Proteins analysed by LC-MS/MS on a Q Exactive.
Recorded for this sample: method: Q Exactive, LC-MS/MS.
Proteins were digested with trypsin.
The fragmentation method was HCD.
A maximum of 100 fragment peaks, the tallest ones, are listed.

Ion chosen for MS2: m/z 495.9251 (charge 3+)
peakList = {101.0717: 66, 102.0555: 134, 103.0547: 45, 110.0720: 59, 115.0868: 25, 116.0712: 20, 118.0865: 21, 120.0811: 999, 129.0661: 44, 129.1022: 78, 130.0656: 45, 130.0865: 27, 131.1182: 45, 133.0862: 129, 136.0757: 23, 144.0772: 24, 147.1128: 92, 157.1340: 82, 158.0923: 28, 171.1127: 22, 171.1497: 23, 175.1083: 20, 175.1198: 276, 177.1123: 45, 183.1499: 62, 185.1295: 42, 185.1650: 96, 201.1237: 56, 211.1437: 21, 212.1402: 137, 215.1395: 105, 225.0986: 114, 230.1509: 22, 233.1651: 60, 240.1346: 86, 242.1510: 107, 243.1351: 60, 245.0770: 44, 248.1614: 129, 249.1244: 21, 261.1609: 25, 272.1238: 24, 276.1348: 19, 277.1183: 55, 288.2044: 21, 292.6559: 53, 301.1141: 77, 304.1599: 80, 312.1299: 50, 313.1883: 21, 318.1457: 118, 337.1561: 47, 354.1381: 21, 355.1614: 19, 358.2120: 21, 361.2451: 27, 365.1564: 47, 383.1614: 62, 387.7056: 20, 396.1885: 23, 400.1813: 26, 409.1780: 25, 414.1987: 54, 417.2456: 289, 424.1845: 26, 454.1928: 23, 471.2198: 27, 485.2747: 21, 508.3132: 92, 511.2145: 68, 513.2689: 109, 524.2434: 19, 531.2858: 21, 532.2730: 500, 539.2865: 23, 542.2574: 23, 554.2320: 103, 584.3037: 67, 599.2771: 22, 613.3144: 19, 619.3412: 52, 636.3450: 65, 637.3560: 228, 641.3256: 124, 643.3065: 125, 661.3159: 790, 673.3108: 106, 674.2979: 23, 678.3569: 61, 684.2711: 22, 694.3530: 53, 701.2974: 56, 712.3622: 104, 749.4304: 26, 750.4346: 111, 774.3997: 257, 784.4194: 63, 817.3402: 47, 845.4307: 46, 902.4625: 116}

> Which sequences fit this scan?
  LQGDVAGALEDLER (prob. 99%)

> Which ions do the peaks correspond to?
{"661.32": "y(5)", "532.27": "y(4)", "417.25": "y(3)", "175.12": "y(1)", "774.40": "y(6)", "102.06": "E immonium", "643.31": "y(5)-H2O", "641.33": "b(7)", "902.46": "y(8)", "513.27": "b(5)", "242.15": "b(2)", "712.36": "b(8)", "304.16": "y(2)", "301.11": "internal QGD", "584.30": "b(6)", "101.07": "Q immonium", "414.20": "b(4)", "694.35": "b(8)-H2O", "845.43": "y(7)", "158.09": "y(1)-NH3", "400.18": "internal QGDV", "272.12": "internal GDV", "396.19": "b(4)-H2O", "313.19": "internal AGAL", "485.27": "a(5)", "387.71": "y(6)++"}

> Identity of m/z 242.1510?
m/z 242.1510: b(2), the first 2 residues (LQ), charge 1+.